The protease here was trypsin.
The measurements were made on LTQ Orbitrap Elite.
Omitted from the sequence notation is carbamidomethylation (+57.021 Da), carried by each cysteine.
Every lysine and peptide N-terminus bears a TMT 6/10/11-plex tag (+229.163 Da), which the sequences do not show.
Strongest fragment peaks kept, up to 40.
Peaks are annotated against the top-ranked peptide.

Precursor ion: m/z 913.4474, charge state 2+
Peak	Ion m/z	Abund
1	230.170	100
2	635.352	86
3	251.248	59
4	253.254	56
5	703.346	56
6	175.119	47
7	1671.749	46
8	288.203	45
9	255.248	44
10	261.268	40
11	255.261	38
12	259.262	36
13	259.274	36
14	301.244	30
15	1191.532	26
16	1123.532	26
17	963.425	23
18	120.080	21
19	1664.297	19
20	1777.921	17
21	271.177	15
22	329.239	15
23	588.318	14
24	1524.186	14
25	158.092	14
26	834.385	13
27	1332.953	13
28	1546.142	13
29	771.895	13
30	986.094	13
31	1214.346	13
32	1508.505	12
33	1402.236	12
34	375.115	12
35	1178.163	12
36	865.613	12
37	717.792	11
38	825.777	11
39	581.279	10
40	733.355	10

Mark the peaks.
m/z 175.119: y(1) +R
m/z 288.203: y(2) +L
m/z 635.352: y(5) +AFE
m/z 329.239: b(1) +V
m/z 588.318: b(4) +SGD
m/z 703.346: b(5) +D
m/z 834.385: b(6) +M
m/z 963.425: b(7) +E
m/z 1191.532: b(9) +ID
m/z 158.092: y(1)-NH3
m/z 271.177: y(2)-NH3
m/z 733.355: y(6)-NH3
m/z 301.244: a(1)
m/z 375.115: int(SGDD)
m/z 120.080: imm F
m/z 230.170: whole tag

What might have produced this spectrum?
VSGDDMEIDAFELR
Certainty: 0.99

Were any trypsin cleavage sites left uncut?
None present.